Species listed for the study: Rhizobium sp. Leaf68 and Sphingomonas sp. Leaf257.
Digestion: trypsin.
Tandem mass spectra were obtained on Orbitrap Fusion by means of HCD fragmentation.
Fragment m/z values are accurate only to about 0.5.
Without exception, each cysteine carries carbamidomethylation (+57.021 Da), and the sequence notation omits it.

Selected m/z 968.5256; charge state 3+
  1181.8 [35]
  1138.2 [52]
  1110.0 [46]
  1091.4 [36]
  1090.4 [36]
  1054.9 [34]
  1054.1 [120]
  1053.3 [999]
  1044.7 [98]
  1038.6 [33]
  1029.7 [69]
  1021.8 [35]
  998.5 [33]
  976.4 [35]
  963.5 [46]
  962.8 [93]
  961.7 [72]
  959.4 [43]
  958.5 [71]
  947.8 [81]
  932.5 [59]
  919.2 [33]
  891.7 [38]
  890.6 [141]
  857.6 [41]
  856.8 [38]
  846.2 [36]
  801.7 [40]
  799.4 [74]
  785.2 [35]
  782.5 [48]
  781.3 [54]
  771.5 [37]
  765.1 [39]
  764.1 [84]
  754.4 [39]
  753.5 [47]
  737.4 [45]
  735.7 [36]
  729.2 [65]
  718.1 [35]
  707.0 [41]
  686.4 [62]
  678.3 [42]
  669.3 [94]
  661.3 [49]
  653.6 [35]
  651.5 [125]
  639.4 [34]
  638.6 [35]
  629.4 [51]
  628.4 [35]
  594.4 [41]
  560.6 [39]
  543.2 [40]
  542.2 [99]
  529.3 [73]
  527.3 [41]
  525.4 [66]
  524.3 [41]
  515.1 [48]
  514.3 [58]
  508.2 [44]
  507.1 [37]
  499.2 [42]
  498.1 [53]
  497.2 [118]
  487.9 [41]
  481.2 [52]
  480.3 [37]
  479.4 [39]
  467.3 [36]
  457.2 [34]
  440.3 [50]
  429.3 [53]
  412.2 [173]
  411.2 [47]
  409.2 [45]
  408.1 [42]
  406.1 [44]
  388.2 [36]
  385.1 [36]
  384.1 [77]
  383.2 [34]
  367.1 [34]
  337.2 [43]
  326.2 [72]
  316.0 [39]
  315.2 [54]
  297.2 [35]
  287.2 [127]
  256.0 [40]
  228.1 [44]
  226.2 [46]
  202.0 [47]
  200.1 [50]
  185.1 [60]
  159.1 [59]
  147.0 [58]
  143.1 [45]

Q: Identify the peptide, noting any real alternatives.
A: {"SGGINLSGLPLDAQNNPILATQTVRPEK": 0.99}

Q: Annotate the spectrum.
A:
147.0 → y_1
202.0 → b_3
287.2 → a_4
297.2 → b_4-H2O
411.2 → b_5-H2O
412.2 → b_5-NH3
524.3 → b_6-H2O
529.3 → y_4
542.2 → b_6
543.2 → b_6 M+1
629.4 → b_7
669.3 → b_8-NH3
686.4 → b_8
781.3 → b_9-H2O
799.4 → b_9
890.6 → y_16++
947.8 → y_17++
958.5 → y_8
959.4 → y_8 M+1
962.8 → parent-H2O+++
1053.3 → y_19++